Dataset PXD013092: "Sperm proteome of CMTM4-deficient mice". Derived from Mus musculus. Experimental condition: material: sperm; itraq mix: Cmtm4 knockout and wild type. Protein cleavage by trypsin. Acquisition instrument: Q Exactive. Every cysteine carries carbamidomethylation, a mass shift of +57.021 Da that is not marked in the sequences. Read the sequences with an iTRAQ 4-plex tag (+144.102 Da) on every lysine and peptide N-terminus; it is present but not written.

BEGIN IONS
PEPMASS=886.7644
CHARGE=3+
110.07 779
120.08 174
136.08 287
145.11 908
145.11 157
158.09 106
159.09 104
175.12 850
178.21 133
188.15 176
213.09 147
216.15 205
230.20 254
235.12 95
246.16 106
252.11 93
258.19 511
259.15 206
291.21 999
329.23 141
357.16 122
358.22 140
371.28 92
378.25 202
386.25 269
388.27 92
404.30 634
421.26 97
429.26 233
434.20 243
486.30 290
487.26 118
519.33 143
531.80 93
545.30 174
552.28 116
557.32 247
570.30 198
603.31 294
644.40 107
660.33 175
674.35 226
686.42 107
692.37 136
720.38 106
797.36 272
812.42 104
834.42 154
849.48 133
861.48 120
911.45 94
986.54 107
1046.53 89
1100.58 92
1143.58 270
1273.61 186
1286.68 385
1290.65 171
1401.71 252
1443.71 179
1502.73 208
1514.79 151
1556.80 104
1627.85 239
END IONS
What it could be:
1. NVAQYNANHPDFPMQIEQLER (confidence 0.99)
Mods: only the fixed ones | Error: -2.4 ppm | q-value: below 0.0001 | Source protein: Cytoplasmic dynein 1 heavy chain 1 (Dync1h1, Q9JHU4) | Taxon: Mus musculus | Stretches of unproven order: A7-H9, P10-D11, M14-I16, Q18-E20
Explained peaks: [(110.07, "Imm-H"), (120.08, "Imm-F"), (136.08, "Imm-Y"), (145.11, "tag ion"), (158.09, "y1-17"), (175.12, "y1"), (259.15, "b1"), (357.16, "int. PMQ"), (358.22, "b2"), (429.26, "b3"), (545.30, "y4"), (557.32, "b4"), (674.35, "y5"), (720.38, "b5"), (834.42, "b6"), (1046.53, "y8"), (1143.58, "y9"), (1290.65, "y10"), (1502.73, "y12")]